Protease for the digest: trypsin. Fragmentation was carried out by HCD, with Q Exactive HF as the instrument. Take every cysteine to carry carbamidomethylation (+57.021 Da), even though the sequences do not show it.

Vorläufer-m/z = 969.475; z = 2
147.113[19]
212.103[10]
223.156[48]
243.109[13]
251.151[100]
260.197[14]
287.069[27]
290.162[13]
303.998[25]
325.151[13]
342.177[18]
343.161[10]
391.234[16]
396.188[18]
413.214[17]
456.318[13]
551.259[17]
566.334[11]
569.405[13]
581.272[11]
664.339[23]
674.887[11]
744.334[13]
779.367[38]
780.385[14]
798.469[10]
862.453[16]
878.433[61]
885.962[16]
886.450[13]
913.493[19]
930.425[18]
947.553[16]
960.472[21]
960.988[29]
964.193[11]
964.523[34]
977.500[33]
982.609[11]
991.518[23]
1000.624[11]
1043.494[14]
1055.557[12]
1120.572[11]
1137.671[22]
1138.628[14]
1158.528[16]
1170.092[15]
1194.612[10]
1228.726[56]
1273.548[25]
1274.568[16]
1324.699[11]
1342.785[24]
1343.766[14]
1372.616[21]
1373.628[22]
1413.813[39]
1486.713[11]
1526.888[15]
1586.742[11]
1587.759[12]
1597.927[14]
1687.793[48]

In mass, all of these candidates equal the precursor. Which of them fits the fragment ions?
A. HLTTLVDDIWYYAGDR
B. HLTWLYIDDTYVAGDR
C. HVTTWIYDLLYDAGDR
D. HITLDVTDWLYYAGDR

A fits best. Looking at matched b and y ions, we get 12 for A, 3 for B, 0 for C and 8 for D.

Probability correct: 0.99
Fragment assignments:
m/z 223.16: a2
m/z 251.15: b2
m/z 566.33: b5
m/z 581.27: y5
m/z 744.33: y6
m/z 930.43: y7
m/z 960.47: p-H2O^2
m/z 1043.49: y8
m/z 1158.53: y9
m/z 1194.61: b10
m/z 1273.55: y10
m/z 1372.62: y11
m/z 1373.63: y11 iso1
m/z 1586.74: y13
m/z 1587.76: y13 iso1
m/z 1687.79: y14
Probably co-isolated: QNVAIANPALGVSVLTPFK/2 at m/z 970.05, with y1 147.11, b2 243.11, b3 342.18, y3 391.23, b4 413.21, y9 947.55, y12 1228.73, y14 1413.81, y15 1526.89, y16 1597.93